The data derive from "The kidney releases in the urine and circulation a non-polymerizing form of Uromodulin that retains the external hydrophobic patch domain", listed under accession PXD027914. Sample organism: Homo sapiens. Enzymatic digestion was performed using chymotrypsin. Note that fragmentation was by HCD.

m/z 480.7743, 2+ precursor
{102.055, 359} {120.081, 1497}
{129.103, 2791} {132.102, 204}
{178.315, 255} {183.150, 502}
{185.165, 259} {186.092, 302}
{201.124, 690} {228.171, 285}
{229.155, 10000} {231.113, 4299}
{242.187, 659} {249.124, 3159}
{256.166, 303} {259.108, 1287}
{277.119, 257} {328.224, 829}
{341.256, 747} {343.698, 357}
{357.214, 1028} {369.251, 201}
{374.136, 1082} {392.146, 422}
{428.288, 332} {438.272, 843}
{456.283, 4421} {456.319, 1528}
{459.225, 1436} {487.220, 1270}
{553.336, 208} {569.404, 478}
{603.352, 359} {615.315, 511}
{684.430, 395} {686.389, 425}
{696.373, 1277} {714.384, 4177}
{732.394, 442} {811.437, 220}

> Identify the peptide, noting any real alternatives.
- EFDIKVPL: 99%

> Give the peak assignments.
102.055 is a1, 120.081 is immonium F, 132.102 is y1, 228.171 is int. KV, 229.155 is y2, 242.187 is int. IK, 249.124 is a2, 259.108 is b2-H2O, 277.119 is b2, 328.224 is y3, 341.256 is int. IKV, 357.214 is int. DIK, 374.136 is b3-H2O, 392.146 is b3, 456.283 is int. DIKV, 456.319 is y4, 487.220 is b4-H2O, 569.404 is y5, 615.315 is b5-H2O, 684.430 is y6, 714.384 is b6-H2O, 732.394 is b6, 811.437 is b7-H2O

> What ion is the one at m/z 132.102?
m/z 132.102 is labelled y1, which refers to the last residue (L), charge 1+.

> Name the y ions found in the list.
y1, y2, y3, y4, y5 and y6.

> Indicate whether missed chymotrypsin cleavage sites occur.
1: after F2.

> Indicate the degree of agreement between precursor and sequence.
Against the calculated m/z of 480.7737, the error is +1.3 ppm.